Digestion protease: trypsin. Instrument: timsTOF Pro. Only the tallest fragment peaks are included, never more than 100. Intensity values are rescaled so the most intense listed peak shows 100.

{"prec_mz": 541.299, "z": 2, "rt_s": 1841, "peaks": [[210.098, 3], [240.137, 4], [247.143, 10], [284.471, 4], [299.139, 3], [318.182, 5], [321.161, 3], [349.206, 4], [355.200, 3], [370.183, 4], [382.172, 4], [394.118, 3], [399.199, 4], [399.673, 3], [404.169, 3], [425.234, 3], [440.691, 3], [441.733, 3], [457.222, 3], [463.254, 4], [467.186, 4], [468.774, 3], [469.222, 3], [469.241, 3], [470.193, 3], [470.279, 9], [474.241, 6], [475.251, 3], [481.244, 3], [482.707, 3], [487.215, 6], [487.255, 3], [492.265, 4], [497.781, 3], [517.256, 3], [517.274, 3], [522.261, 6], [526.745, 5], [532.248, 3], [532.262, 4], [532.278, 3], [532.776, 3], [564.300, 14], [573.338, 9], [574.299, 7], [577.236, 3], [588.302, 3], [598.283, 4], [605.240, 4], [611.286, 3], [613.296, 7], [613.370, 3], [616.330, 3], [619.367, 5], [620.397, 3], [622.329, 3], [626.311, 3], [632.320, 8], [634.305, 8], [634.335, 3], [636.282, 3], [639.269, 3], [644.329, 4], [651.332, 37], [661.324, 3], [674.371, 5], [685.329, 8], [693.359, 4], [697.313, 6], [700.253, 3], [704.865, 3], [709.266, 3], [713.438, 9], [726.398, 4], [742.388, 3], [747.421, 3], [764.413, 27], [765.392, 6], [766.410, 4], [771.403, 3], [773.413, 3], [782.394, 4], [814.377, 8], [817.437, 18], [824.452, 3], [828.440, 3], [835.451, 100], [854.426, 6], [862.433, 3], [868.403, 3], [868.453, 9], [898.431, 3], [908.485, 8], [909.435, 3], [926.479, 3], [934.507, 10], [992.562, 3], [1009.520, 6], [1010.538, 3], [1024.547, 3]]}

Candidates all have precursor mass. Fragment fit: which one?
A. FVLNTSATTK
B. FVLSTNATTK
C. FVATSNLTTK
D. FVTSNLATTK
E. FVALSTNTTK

Chosen: E (FVALSTNTTK). A count of matched b and y ions gives 4 for A, 4 for B, 6 for C, 4 for D and 9 for E.

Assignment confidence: secure
Fragment matches:
349.206,y3 +TTK
463.254,y4 +N
564.300,y5 +T
651.332,y6 +S
764.413,y7 +L
835.451,y8 +A
934.507,y9 +V
247.143,b2 +FV
318.182,b3 +A
634.305,y6-NH3
817.437,y8-H2O
532.776,prec-NH3++